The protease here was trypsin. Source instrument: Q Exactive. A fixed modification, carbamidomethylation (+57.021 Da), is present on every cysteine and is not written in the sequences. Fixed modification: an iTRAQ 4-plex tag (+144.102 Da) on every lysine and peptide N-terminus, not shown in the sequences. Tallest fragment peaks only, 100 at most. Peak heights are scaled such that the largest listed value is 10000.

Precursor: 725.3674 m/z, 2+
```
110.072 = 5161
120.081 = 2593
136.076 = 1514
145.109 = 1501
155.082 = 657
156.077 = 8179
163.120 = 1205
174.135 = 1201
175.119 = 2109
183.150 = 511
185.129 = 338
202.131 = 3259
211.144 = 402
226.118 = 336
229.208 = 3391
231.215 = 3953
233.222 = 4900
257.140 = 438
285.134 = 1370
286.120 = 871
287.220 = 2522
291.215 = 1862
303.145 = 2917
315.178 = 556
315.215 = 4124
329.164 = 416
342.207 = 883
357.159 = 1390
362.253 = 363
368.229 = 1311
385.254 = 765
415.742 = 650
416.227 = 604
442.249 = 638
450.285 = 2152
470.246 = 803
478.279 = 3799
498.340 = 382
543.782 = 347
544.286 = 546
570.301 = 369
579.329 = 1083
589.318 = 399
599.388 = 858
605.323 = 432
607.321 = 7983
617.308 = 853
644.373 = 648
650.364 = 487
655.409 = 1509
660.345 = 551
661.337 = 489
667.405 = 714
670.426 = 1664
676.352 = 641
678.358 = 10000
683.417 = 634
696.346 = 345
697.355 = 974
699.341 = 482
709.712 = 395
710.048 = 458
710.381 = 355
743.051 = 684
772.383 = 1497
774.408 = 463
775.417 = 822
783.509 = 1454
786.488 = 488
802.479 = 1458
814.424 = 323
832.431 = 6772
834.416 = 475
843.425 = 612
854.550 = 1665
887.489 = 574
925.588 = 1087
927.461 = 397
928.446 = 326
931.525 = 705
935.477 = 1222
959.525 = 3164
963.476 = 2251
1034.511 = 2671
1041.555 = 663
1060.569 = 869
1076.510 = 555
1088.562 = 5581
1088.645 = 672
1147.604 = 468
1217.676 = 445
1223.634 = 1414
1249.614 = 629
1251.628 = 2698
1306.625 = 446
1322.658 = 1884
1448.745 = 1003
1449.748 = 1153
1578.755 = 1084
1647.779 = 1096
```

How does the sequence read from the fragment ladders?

The 2+ precursor ion, m/z 725.3674, has neutral mass 1448.720 Da.

y series, reading in from the C-terminus, initial value water plus a proton (19.018):
y1 156.077: +137.059 = H
y2 303.145: +147.068 = F
y3 416.227: +113.082 = L/I
y? 772.383: +356.156 = residues left unassigned
y? 843.425: +71.042 = A
Last y -> MH+ (whole peptide): 606.30 = residues left unassigned

With a proton (1.007) as the starting point, the b ladder from the N-terminus reads:
b1 202.131: +201.124 = G with the terminal +144.10
b2 315.215: +113.084 = L/I
b3 478.279: +163.064 = Y
b4 607.321: +129.042 = E
b5 678.358: +71.037 = A
b6 775.417: +97.059 = P
b7 832.431: +57.014 = G
b8 963.476: +131.045 = M
b9 1034.511: +71.035 = A
b10 1147.604: +113.093 = L/I
From the last b ion up to MH+ less water: 284.11 = a gap (could be F + H, or H + M(+15.99), in either order)

The matched peptide is GIYEAPGMALFH, calculated mass 1448.724 Da. Telling L from I takes more than these masses.

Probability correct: 99%
Annotation: immonium H = 110.072 | immonium F = 120.081 | immonium Y = 136.076 | intact tag = 145.109 | PG internal = 155.082 | y1 = 156.077 | a1 = 174.135 | AL internal = 185.129 | b1 = 202.131 | APG internal = 226.118 | y2-18 = 285.134 | PGM internal = 286.120 | a2 = 287.220 | y2 = 303.145 | b2 = 315.215 | APGM internal = 357.159 | y3 = 416.227 | a3 = 450.285 | PGMAL internal = 470.246 | b3 = 478.279 | a4 = 579.329 | b4 = 607.321 | PGMALF internal = 617.308 | a5 = 650.364 | b5-18 = 660.345 | b5 = 678.358 | y7 = 772.383 | b6 = 775.417 | b7-18 = 814.424 | b7 = 832.431 | y8 = 843.425 | a8 = 935.477 | b8 = 963.476 | b9 = 1034.511 | b10 = 1147.604